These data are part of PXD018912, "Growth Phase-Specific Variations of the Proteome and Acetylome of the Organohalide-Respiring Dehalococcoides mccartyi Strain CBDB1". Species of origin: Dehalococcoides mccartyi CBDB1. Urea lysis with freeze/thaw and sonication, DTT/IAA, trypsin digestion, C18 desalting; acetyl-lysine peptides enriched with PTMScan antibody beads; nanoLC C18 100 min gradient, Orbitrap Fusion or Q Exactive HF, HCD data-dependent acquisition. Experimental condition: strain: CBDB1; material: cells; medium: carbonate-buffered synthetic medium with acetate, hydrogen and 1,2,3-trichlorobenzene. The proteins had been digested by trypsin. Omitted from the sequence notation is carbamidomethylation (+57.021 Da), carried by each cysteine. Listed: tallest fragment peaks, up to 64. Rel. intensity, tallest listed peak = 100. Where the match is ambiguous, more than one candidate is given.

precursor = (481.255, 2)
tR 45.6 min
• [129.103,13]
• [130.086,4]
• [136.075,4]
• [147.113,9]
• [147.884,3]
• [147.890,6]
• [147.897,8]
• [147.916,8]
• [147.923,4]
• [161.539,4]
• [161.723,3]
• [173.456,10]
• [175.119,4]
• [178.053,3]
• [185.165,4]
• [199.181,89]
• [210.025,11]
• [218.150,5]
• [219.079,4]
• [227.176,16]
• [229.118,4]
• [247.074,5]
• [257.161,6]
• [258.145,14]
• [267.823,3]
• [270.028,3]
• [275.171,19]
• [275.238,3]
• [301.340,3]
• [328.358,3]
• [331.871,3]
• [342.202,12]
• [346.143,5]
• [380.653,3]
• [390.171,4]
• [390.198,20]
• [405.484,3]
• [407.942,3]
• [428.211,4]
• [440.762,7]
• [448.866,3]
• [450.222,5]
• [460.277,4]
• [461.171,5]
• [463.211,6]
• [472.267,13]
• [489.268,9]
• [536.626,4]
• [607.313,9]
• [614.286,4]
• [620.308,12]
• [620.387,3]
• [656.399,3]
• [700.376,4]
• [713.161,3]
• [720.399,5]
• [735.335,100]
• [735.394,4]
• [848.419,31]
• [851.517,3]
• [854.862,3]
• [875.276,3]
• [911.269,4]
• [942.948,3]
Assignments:
- 147.113: y1 +K
- 275.171: y2 +Q
- 390.198: y3 +D
- 489.268: y4 +V
- 620.308: y5 +M
- 735.335: y6 +D
- 848.419: y7 +L
- 227.176: b2 +LL
- 342.202: b3 +D
- 129.103: y1-H2O
- 130.086: y1-NH3
- 257.161: y2-H2O
- 258.145: y2-NH3
- 199.181: a2
- 219.079: DM-CO internal
- 229.118: LD internal
- 247.074: DM internal
- 346.143: DMV internal
- 461.171: DMVD internal
Putative peptide: LLDMVDQK 0.99
Elemental formula: C41H72N10O14S
Theoretical neutral mass: 960.4950 Da
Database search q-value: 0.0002